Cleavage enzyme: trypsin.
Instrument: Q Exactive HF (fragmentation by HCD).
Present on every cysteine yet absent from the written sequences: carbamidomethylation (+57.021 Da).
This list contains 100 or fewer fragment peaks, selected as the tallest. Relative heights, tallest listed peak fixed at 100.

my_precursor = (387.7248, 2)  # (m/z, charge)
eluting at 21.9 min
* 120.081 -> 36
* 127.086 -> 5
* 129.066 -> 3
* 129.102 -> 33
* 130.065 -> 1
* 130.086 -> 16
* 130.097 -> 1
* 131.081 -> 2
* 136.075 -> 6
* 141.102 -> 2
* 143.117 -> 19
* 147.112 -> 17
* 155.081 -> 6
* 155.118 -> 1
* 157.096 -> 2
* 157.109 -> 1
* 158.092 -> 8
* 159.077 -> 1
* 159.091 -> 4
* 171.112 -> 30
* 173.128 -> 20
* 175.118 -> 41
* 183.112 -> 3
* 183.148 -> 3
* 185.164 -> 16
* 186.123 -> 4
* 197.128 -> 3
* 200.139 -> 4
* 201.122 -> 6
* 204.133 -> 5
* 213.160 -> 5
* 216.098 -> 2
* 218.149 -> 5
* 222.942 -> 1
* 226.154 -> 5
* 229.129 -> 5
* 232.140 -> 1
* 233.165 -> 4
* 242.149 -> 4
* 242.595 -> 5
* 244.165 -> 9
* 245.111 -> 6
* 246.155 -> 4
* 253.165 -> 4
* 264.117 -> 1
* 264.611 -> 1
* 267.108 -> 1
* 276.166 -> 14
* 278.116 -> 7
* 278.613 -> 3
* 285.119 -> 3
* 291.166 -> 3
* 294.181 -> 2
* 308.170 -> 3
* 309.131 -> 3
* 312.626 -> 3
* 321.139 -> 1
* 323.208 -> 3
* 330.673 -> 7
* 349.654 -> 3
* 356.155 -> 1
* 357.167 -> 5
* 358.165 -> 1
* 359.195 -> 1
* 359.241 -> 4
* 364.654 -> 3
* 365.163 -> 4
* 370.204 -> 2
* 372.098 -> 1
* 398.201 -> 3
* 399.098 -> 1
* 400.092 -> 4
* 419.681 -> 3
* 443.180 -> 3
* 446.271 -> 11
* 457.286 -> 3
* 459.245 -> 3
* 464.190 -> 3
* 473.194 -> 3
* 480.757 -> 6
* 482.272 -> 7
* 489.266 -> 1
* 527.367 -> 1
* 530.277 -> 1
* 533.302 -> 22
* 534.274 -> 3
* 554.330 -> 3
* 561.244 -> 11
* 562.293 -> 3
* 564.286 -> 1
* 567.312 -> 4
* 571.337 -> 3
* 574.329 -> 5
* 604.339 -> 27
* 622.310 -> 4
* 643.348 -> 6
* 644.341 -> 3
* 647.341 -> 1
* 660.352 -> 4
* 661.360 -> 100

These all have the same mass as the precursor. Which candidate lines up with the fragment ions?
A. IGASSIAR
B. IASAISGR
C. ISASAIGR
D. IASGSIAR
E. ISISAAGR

A, IGASSIAR.

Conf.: 0.99
Assignments: 175.118 y1 +R | 246.155 y2 +A | 359.241 y3 +I | 446.271 y4 +S | 533.302 y5 +S | 604.339 y6 +A | 661.360 y7 +G | 171.112 b2 +IG | 242.149 b3 +A | 157.109 y1-18 | 158.092 y1-17 | 229.129 y2-17 | 643.348 y7-18 | 398.201 b5-18 | 143.117 a2 | 129.066 int(GA) | 131.081 int(AS-28) | 159.077 int(AS) | 173.128 int(SI-28) | 183.112 int(SI-18) | 201.122 int(SI) | 216.098 int(GAS)